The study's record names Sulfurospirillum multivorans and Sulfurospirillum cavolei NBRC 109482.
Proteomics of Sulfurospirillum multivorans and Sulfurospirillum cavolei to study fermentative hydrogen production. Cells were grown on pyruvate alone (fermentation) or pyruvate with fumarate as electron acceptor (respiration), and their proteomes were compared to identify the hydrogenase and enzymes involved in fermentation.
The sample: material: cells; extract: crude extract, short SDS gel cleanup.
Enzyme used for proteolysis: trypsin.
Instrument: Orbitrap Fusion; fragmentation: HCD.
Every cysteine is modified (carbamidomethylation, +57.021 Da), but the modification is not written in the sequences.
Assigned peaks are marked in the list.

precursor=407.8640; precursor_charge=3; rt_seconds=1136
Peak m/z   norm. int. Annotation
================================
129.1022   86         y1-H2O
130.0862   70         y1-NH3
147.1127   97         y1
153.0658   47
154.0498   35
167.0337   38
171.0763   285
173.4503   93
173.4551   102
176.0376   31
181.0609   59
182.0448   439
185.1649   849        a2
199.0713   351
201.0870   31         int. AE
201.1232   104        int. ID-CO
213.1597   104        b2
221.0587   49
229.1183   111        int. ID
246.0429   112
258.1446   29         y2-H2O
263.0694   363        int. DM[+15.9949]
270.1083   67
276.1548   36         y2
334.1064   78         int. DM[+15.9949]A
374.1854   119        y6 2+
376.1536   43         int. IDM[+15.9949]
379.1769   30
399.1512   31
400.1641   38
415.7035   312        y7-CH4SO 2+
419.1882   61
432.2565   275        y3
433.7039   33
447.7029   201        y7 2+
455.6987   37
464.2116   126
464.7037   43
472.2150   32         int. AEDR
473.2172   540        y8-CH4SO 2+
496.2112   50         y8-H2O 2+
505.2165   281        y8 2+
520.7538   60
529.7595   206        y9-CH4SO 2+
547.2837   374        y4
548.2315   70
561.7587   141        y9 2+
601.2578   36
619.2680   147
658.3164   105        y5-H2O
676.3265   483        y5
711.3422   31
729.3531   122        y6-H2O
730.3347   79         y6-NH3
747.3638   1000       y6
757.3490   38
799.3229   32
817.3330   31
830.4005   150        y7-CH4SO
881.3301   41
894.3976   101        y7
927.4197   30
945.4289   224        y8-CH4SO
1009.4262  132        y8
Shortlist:
1. VIDM[+15.9949]AEDREK: 99%
Modified residues: oxidation on M4
Theoretical neutral mass: 1220.5707 Da
Precursor error: -0.4 ppm
Cleavages seen: 9 of 9
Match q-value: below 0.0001
Protein: Carbamoyl phosphate synthase large chain (carB, A0AA86E1A4)
Position in protein: 666-675
Observed mass: 1220.570 Da
Residues whose order the peaks leave open: none